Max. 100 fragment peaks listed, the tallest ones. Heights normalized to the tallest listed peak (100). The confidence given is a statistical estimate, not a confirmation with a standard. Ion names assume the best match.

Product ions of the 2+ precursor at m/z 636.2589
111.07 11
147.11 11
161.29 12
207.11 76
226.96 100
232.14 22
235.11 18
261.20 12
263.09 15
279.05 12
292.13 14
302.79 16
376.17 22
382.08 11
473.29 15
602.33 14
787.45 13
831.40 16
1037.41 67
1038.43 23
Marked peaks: y2 = 232.14 | y5 = 473.29 | y6 = 602.33 | y8 = 831.40 | y10 = 1037.41 | b2 = 235.11 | b3 = 292.13 | a2 = 207.11
Ranked matches:
1. SFGC(mmts)NDEGALGR [high, 99%]
PTMs: methylthio (MMTS) blocking on C4
Intensity explained: 48%
Backbone bonds with an ion: 6 of 11
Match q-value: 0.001
Organism: Homo sapiens
Observed mass: 1270.503 Da
Termini: one end was not made by the enzyme
Order not shown by the fragments: S1-F2, N5-D6, G8-L10, G11-R12

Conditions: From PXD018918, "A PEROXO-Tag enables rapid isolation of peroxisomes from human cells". The origin of the sample is Homo sapiens. Conditions of this sample: strain: HEK293T; material: whole-cell lysate; extract: none (whole-cell digest); pool: Control-PEROXO and HA-PEROXO cells combined, high pH fractionated. Protease for the digest: trypsin. Spectrometer: Q Exactive HF-X.